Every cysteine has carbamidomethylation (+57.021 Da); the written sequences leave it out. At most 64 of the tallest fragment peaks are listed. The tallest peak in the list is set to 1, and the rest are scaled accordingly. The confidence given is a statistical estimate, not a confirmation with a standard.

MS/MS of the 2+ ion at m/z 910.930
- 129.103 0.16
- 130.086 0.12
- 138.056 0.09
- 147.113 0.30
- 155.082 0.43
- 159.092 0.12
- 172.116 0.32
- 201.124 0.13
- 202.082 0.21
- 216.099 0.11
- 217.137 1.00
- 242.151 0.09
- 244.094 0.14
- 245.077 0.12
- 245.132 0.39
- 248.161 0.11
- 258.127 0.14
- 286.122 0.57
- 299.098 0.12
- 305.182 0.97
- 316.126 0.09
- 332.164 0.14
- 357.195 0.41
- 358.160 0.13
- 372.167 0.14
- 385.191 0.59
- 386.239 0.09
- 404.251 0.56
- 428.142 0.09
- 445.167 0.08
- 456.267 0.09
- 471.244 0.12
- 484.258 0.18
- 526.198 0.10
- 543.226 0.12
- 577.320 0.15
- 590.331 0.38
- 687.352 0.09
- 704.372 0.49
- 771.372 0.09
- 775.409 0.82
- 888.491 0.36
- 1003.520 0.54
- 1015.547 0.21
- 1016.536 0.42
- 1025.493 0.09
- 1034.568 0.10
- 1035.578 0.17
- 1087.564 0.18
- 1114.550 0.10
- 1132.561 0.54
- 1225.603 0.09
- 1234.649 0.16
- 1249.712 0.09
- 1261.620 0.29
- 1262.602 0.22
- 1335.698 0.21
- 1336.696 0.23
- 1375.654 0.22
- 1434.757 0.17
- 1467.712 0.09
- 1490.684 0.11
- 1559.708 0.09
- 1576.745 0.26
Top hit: MLSNNEEDIANWVGTK [0.99]
Modifications: none
Molecular formula: C77H121N21O28S
Monoisotopic mass: 1819.8411 Da
Matched intensity: 57%
Cleavages seen: 13 of 15
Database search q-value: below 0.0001
Peaks accounted for: 129.103: y1-H2O, 130.086: y1-NH3, 147.113: y1, 159.092: imm. W, 201.124: int. LS, 202.082: int. SN, 216.099: int. NE-CO, 217.137: a2, 244.094: int. NE, 245.077: int. ED, 245.132: b2, 248.161: y2, 305.182: y3, 316.126: int. SNN, 332.164: b3, 358.160: int. EDI, 372.167: int. ANW, 386.239: y4-H2O, 404.251: y4, 445.167: int. SNNE, 543.226: b5-NH3, 590.331: y5, 687.352: y6-NH3, 704.372: y6, 775.409: y7, 888.491: y8, 1003.520: y9, 1114.550: y10-H2O, 1132.561: y10, 1375.654: y12, 1559.708: y14-NH3

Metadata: Peptides were produced with trypsin as the protease. Fragmentation | HCD.